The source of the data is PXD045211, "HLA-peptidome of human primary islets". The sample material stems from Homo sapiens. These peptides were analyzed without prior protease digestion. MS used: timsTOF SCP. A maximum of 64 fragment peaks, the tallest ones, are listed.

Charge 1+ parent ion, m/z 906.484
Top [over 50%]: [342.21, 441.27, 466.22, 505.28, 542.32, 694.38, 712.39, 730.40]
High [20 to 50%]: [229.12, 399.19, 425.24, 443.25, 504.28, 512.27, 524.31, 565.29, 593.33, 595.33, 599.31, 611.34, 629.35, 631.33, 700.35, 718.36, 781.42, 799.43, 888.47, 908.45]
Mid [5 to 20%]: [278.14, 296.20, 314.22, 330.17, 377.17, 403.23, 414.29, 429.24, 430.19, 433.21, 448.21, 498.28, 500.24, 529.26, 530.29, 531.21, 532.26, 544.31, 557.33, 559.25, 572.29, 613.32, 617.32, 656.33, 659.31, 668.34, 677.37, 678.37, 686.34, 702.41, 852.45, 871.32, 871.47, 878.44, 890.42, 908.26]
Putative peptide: VEIVTSTSA, almost certain, 99%
Molecular formula: C38H67N9O16
Calculated monoisotopic mass: 905.4706 Da
Intensity explained: 48%
Cleavages seen: 6 of 8
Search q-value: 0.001
Source protein: Zinc finger protein 638 (ZNF638, Q14966)
Observed mass: 905.477 Da
Order taken from the database: V1-E2, S8-A9
Peak assignments: y3 at 278.14, y5 at 466.22, y6 at 565.29, y7 at 678.37, b2 at 229.12, b3 at 342.21, b4 at 441.27, b5 at 542.32, b6 at 629.35, b7 at 730.40, y5-H2O at 448.21, b5-H2O at 524.31, b6-H2O at 611.34, b7-H2O at 712.39, b8-H2O at 799.43, a7 at 702.41, precursor-H2O at 888.47, int. TSTS at 377.17, int. EIVT at 443.25